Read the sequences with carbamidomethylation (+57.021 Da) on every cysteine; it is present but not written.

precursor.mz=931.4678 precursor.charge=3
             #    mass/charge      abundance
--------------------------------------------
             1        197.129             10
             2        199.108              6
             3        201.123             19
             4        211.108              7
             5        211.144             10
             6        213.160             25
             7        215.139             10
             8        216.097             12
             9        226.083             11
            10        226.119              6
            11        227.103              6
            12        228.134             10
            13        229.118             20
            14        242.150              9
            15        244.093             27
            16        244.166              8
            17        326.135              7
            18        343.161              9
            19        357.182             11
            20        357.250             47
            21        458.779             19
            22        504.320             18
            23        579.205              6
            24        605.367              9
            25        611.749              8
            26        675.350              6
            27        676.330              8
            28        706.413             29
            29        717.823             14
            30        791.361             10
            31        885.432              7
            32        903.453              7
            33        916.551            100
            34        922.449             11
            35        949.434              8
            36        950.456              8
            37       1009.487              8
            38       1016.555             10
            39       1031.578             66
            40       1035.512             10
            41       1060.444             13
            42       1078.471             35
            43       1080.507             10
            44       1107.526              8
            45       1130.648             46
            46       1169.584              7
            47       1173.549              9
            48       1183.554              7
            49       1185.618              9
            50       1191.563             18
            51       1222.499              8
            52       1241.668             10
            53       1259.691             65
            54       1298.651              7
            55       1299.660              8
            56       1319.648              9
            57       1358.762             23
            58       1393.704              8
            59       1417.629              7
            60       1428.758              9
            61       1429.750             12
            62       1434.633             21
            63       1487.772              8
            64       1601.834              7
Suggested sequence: IVYN[Deamidated]NADGTEINEVEVDPITTFPLK (0.55); else IVYNN[Deamidated]ADGTEINEVEVDPITTFPLK (0.45)
Protein match: Collagen alpha-1(XIV) chain (COL14A1, Q05707)
Assignments for the first candidate: int. IT-H2O (197.129) | int. EV-CO (201.123) | int. EV-H2O (211.108) | int. PI (211.144) | b2 (213.160) | int. IT (215.139) | int. NE-CO (216.097) | int. NE-H2O (226.083) | int. IN (228.134) | int. EV (229.118) | int. NE (244.093) | int. NEV (343.161) | y3 (357.250) | y8^2 (458.779) | y4 (504.320) | y5 (605.367) | b6 (676.330) | y6 (706.413) | b7 (791.361) | y8 (916.551) | b9 (949.434) | y9 (1031.578) | b10 (1078.471) | y10 (1130.648) | b11-H2O (1173.549) | b11 (1191.563) | y11-H2O (1241.668) | y11 (1259.691) | y12 (1358.762) | b13 (1434.633) | y14 (1601.834)

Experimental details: The sample was taken from Homo sapiens. The sample: material: lung tissue; clinical group: lung adenocarcinoma tumor; method: nanoLC-MS/MS, Q Exactive Plus, data-dependent, label-free. The enzyme used for digestion was trypsin. The method of fragmentation was HCD.